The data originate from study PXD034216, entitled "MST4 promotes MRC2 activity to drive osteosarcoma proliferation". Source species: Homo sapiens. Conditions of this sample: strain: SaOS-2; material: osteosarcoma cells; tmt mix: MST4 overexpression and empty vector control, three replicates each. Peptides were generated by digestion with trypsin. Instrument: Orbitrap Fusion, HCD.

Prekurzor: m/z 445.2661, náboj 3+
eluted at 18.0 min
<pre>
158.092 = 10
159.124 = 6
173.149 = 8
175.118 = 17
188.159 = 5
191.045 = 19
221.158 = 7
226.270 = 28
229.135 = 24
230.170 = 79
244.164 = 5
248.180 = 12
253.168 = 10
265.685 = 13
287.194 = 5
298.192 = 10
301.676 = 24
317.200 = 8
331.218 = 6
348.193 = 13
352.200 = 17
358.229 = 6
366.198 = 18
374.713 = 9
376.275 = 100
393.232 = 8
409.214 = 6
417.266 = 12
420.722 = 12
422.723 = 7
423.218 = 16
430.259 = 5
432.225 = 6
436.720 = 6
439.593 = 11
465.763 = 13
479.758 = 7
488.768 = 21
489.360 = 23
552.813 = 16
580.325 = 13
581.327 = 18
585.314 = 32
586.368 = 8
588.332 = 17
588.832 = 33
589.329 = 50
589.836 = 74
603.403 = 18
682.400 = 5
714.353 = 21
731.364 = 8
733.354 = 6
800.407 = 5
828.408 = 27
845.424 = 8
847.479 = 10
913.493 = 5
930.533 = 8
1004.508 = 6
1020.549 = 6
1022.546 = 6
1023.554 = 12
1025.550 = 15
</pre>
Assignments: 376.275 is y1 | 489.360 is y2 | 603.403 is y3 | 847.479 is y5 | 331.218 is b1 | 244.164 is b2++ | 301.676 is b3++ | 366.198 is b4++ | 845.424 is b5 | 423.218 is b5++ | 479.758 is b6++ | 585.314 is b3-NH3 | 828.408 is b5-NH3 | 439.593 is precursor-NH3+++ | 230.170 is whole tag
Match: [TMT6plex]-TRDENIK[TMT6plex] (confidence 99%)
Modified residues: a TMT 6/10/11-plex tag on the N-terminus and a TMT 6/10/11-plex tag on K7
Elemental formula: C51[13C]8H102N14[15N]2O18
Monoisotopic mass: 1332.7767 Da
Precursor mass error: -0.2 ppm
Explained intensity: 37%
Bond coverage: 6 of 6
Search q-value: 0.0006
Protein: CD109 antigen (CD109, Q6YHK3)
Protein positions: 472-478
Species: Homo sapiens
Order taken from the database: none